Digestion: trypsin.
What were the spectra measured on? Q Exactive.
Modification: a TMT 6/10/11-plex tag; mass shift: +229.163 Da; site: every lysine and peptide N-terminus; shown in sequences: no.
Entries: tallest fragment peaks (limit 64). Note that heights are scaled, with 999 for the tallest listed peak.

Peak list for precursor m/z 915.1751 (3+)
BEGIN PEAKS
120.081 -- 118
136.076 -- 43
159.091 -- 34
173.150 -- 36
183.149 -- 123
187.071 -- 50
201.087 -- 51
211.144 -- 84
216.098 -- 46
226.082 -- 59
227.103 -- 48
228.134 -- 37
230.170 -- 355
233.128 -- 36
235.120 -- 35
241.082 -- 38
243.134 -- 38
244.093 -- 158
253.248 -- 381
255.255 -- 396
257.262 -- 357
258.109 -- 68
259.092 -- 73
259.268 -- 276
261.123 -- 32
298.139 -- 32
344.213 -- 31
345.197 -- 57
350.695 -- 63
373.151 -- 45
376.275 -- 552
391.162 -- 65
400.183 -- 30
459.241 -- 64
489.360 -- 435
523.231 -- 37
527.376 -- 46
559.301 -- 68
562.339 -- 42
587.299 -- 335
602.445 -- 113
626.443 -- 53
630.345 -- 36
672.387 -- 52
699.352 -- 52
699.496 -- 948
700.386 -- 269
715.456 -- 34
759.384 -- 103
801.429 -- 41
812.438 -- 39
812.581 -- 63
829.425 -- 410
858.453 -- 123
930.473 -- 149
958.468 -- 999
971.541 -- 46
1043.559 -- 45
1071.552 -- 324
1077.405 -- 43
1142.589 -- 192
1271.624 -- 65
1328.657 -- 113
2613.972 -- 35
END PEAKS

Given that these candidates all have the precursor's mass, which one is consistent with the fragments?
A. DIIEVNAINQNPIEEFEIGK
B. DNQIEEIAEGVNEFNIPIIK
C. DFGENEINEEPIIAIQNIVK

B, which is DNQIEEIAEGVNEFNIPIIK.

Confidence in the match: 0.90
Marked peaks: 120.081 (immonium F), 183.149 (internal-IP-28), 187.071 (internal-EG), 201.087 (internal-AE), 211.144 (internal-IP), 216.098 (internal-NE-28), 226.082 (internal-NE-18), 228.134 (internal-NI), 230.170 (cleaved tag), 241.082 (internal-EE-18), 243.134 (internal-IE), 244.093 (internal-NE), 258.109 (internal-AEG), 259.092 (internal-EE), 345.197 (b1), 373.151 (internal-NEF-18), 376.275 (y1), 391.162 (internal-NEF), 400.183 (internal-EGVN), 459.241 (b2), 489.360 (y2), 559.301 (a3), 587.299 (b3), 602.445 (y3), 672.387 (a4), 699.496 (y4), 700.386 (b4), 801.429 (a5), 812.581 (y5), 829.425 (b5), 930.473 (a6), 958.468 (b6), 1043.559 (a7), 1071.552 (b7), 1142.589 (b8), 1271.624 (b9), 1328.657 (b10)